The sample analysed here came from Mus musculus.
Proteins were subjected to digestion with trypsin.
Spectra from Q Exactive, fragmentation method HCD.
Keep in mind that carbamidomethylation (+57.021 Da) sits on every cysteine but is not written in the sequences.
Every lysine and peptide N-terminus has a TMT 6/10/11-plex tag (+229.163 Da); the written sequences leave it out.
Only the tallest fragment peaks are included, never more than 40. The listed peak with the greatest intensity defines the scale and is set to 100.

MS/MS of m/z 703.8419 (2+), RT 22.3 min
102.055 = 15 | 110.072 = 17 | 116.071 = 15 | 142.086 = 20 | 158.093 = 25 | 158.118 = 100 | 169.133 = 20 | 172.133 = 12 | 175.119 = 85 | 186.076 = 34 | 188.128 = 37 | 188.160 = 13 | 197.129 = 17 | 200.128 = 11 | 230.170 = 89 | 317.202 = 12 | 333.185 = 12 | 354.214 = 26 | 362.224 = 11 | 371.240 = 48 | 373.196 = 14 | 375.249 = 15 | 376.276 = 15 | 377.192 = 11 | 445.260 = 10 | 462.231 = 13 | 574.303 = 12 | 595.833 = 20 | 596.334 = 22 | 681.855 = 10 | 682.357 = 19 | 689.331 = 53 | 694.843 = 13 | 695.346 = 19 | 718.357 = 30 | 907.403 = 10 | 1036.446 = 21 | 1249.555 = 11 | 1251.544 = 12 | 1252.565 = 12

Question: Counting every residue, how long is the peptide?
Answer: Residue count: 10.

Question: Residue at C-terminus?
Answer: R = arginine.

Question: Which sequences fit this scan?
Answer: SQEDMSEPVR, probability 99%

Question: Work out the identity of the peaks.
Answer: 102.055 (imm E) | 158.093 (y_1-NH3+) | 175.119 (y_1+) | 230.170 (intact tag) | 317.202 (b_1+) | 354.214 (y_3-NH3+) | 371.240 (y_3+) | 445.260 (b_2+) | 574.303 (b_3+) | 689.331 (b_4+) | 694.843 (precursor-H2O++) | 695.346 (precursor-H2O++ iso1) | 718.357 (y_6+) | 907.403 (b_6+) | 1036.446 (b_7+)

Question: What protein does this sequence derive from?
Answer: CLIP-associating protein 2 (Clasp2, Q8BRT1), residues 947 to 956.

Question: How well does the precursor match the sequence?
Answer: theoretical_mz=703.8428; error=-1.3 ppm.

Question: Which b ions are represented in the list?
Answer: b1, b2, b3, b4, b6 and b7.

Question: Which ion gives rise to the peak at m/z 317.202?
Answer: Assignment for m/z 317.202: b_1+, i.e. the first residue (S), charge 1+.